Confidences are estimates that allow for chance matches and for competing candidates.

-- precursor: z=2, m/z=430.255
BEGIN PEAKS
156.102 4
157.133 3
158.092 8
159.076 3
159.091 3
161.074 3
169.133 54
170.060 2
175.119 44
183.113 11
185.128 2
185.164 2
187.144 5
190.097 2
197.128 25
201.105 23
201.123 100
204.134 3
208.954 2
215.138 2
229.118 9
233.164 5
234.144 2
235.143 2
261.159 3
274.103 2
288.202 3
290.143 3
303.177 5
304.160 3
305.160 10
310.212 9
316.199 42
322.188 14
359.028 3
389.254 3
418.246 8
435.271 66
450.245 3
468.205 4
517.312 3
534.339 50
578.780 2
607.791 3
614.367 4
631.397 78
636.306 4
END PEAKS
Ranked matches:
1. DIPVIFR [65%]
2. DLPVLFR [35%]
Measured neutral mass: 858.495 Da
Identified fragments, assuming the first:
- 175.119: y1+
- 322.188: y2+
- 435.271: y3+
- 534.339: y4+
- 631.397: y5+
- 316.199: y5++
- 229.118: b2+
- 158.092: y1-NH3+
- 305.160: y2-NH3+
- 418.246: y3-NH3+
- 517.312: y4-NH3+
- 614.367: y5-NH3+
- 201.123: a2+
- 169.133: internal PV-CO
- 197.128: internal PV
- 233.164: internal IF-CO
- 261.159: internal IF
- 310.212: internal IPV

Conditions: Species listed for the study: Alteromonas macleodii and Ruegeria pomeroyi DSS-3. Conditions of this sample: strain: DSS-3; material: cells; medium: acetate. Proteins were digested with trypsin. Instrument of acquisition: Orbitrap Fusion.